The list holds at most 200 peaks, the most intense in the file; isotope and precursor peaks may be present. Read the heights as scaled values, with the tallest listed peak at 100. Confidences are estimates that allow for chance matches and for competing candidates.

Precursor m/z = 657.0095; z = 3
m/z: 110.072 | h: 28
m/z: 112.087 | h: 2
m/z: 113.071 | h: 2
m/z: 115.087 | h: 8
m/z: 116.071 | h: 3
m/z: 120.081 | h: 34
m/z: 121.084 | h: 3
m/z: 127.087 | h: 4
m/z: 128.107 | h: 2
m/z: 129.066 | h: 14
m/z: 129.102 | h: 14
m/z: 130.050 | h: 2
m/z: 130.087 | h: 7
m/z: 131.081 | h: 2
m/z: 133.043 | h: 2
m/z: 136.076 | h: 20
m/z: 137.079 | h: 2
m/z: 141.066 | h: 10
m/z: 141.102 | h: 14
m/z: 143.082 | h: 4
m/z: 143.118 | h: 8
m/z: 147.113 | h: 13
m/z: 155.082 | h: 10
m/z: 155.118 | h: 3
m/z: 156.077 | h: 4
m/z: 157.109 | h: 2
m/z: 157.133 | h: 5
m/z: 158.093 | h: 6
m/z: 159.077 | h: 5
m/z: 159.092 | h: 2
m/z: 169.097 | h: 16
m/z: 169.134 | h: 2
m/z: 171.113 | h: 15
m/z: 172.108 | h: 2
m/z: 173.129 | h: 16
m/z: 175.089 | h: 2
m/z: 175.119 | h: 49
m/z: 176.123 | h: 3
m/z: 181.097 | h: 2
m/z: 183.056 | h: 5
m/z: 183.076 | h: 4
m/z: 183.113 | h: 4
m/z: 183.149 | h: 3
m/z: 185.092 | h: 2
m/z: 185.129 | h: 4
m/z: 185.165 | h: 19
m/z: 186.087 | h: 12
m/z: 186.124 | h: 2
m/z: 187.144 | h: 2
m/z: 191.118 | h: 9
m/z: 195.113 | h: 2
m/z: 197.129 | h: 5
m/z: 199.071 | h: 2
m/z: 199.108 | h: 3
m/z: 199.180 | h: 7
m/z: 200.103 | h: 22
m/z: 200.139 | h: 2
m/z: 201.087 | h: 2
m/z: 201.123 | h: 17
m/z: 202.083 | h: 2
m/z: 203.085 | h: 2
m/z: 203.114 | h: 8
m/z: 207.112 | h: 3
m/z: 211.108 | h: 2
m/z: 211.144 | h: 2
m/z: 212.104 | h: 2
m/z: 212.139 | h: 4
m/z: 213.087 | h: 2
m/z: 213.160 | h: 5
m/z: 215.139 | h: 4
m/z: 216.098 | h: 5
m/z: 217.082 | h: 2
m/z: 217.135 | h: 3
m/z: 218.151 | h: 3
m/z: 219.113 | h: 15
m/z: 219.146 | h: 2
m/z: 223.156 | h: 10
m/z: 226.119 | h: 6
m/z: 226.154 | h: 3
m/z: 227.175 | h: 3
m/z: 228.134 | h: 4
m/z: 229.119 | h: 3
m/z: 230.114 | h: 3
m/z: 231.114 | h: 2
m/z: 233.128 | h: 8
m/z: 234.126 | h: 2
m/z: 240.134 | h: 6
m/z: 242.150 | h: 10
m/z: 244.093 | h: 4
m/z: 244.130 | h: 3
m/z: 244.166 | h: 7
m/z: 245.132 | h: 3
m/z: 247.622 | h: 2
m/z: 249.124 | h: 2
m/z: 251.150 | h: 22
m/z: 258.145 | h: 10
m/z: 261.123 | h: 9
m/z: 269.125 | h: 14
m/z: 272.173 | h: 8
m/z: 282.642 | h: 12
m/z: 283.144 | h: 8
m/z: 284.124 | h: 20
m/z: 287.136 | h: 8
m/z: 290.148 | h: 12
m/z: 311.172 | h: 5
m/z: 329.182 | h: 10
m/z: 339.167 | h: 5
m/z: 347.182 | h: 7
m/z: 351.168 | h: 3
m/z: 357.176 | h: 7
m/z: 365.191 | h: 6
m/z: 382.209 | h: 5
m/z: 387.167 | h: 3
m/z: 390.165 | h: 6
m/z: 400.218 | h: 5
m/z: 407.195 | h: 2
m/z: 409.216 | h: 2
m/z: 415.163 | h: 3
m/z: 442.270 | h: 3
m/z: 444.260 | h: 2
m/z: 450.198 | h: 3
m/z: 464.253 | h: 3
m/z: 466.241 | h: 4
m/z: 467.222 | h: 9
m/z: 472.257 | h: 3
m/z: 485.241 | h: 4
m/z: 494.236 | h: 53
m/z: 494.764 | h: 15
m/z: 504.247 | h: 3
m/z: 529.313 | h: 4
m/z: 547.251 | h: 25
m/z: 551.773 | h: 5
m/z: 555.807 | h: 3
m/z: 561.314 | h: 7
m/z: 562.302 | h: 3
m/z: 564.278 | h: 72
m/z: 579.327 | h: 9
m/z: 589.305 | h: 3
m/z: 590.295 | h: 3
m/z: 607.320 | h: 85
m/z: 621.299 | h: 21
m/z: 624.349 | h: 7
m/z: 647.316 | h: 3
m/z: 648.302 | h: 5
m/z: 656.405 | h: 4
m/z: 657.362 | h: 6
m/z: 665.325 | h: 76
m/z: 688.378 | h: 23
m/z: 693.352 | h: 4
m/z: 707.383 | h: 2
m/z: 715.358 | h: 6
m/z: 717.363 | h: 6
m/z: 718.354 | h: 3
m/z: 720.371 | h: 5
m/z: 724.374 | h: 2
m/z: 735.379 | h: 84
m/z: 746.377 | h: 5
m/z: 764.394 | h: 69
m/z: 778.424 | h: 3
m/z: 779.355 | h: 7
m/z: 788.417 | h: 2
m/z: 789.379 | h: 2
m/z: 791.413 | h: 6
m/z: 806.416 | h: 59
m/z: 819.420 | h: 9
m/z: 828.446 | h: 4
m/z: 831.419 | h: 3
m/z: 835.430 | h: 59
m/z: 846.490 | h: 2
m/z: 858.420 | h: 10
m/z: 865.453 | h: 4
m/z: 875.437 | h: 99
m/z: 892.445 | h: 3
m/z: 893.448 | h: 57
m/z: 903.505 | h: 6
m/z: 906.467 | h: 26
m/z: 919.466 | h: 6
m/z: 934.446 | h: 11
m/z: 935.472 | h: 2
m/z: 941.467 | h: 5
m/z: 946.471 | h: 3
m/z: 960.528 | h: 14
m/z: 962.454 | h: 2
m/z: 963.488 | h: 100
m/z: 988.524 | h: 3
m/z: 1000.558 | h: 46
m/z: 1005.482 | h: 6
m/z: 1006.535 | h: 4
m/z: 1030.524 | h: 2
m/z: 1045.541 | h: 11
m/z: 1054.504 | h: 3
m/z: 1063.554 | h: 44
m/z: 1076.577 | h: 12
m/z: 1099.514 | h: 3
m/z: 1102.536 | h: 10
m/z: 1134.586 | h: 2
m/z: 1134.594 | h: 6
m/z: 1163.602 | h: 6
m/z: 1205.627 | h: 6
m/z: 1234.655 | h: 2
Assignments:
immonium H: 110.07
immonium R-17: 112.09
internal-AA-28: 115.09
internal-GA: 129.07
internal-AS-28: 131.08
immonium Y: 136.08
immonium Y isotope: 137.08
internal-AS-18: 141.07
internal-AA: 143.08
internal-LG-28: 143.12
y1-18: 157.11
y1-17: 158.09
internal-AS: 159.08
internal-LG: 171.11
internal-QA-28: 172.11
internal-SL-28: 173.13
y1: 175.12
y1 isotope: 176.12
internal-TP-18: 181.10
internal-SL-18: 183.11
internal-TP: 199.11
internal-QA: 200.10
internal-LN-28: 200.14
internal-SL: 201.12
internal-NE-28: 216.10
a2: 223.16
internal-LN: 228.13
internal-PY-28: 233.13
internal-SLG-18: 240.13
internal-LQ: 242.15
internal-NE: 244.09
b4^2: 247.62
b2: 251.15
internal-SLG: 258.15
internal-PY: 261.12
y4^2: 282.64
y4^2 isotope: 283.14
y2-17: 287.14
internal-ASLG: 329.18
internal-LNE-18: 339.17
b3-18: 347.18
internal-LNE: 357.18
b3: 365.19
internal-PYE: 390.17
internal-LQAS: 400.22
y7-18^2: 409.22
y3-17: 450.20
a4: 466.24
y3: 467.22
b4: 494.24
b9-18^2: 494.76
y4-17: 547.25
y4: 564.28
a5: 579.33
b5-18: 589.31
b5-17: 590.30
b5: 607.32
y5-18: 647.32
y5-17: 648.30
y5: 665.33
a6: 707.38
b6-18: 717.36
b6-17: 718.35
b6: 735.38
y6-18: 746.38
y6: 764.39
a7: 778.42
b7: 806.42
y7: 835.43
a8: 865.45
b8-18: 875.44
b8: 893.45
y8: 906.47
y9-17: 946.47
y9: 963.49
b9-18: 988.52
b9: 1006.54
b10-18: 1045.54
b10: 1063.55
y10: 1076.58
b11: 1134.59
y11: 1163.60
b12: 1205.63
Candidate: HLNELQASLGAAVTPYER
Reliability: confident
Modifications: none; Formula: C86H137N25O28; Theoretical neutral mass: 1968.0065 Da; Precursor error: +0.1 ppm; Intensity explained: 68%; Bond coverage: 15 of 17; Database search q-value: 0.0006; From protein: Large subunit GTPase 1 homolog (LOC118272615, A0A9R0EML1); Protein positions: 133-150; Order not fixed by the main ion series: H1-L2, Y16-E17

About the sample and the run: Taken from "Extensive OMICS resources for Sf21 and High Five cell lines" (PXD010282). Species listed for the study: Spodoptera frugiperda and Trichoplusia ni. Experimental condition: strain: Sf21; material: cells; extract: tryptic peptides, high pH reversed-phase prefractionated; method: MaxQuant Andromeda peak list, HCD FTMS. Proteolytic enzyme: trypsin. These are deconvoluted peaks, so an ion of higher charge, the precursor included, can appear at its 1+ m/z.